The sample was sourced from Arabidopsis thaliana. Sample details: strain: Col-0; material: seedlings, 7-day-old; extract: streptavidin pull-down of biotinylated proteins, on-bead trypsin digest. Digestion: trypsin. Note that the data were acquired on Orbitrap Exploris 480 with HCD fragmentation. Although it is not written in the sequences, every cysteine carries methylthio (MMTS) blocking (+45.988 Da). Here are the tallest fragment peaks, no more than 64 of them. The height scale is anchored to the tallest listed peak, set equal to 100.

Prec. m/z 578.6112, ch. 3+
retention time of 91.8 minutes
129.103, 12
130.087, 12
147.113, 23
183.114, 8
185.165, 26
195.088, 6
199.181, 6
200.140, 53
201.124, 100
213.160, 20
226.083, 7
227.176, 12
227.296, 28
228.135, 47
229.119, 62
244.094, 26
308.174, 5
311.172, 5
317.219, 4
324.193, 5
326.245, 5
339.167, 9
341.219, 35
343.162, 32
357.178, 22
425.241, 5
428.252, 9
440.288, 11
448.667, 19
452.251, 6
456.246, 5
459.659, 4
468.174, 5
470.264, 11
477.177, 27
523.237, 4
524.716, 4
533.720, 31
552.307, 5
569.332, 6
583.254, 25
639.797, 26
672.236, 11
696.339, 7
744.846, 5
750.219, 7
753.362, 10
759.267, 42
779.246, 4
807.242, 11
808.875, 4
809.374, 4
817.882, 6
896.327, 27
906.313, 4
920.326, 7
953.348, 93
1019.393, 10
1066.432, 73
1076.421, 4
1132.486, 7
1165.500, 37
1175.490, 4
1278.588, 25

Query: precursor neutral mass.
1732.812 Da, which is the difference m/z − 1.00728 multiplied by 3.

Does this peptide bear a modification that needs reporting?
The answer is no.

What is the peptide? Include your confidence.
VENILVIGHSCCGGIK
Chance of being right: 0.99
Not ruled out: n/a

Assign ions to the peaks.
147.113 (y1), 317.219 (y3), 523.237 (y5), 672.236 (y6), 759.267 (y7), 896.327 (y8), 448.667 (y8^2), 953.348 (y9), 477.177 (y9^2), 1066.432 (y10), 533.720 (y10^2), 1165.500 (y11), 583.254 (y11^2), 1278.588 (y12), 639.797 (y12^2), 696.339 (y13^2), 753.362 (y14^2), 817.882 (y15^2), 229.119 (b2), 343.162 (b3), 456.246 (b4), 569.332 (b5), 129.103 (y1-18), 130.087 (y1-17), 468.174 (y9-18^2), 524.716 (y10-18^2), 744.846 (y14-17^2), 808.875 (y15-18^2), 809.374 (y15-17^2), 552.307 (b5-17), 201.124 (a2), 428.252 (a4), 185.165 (LV-28 internal), 195.088 (GH internal), 199.181 (IL-28 internal), 200.140 (NI-28 internal), 213.160 (LV internal), 226.083 (EN-18 internal), 227.176 (IL internal), 228.135 (NI internal), 244.094 (EN internal), 308.174 (IGH internal), 326.245 (ILV internal), 339.167 (ENI-18 internal), 341.219 (NIL internal), 357.178 (ENI internal), 440.288 (NILV internal), 470.264 (ENIL internal)

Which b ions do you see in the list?
b2, b3, b4 and b5.

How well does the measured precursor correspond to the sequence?
From the calculated m/z, 578.6117, an error of -0.9 ppm follows.

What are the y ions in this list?
y1, y3, y5, y6, y7, y8, y9, y10, y11, y12, y13, y14 and y15.

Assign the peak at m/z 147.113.
Ion: y1. m/z: 147.113. Corresponds to the last residue (K), charge 1+.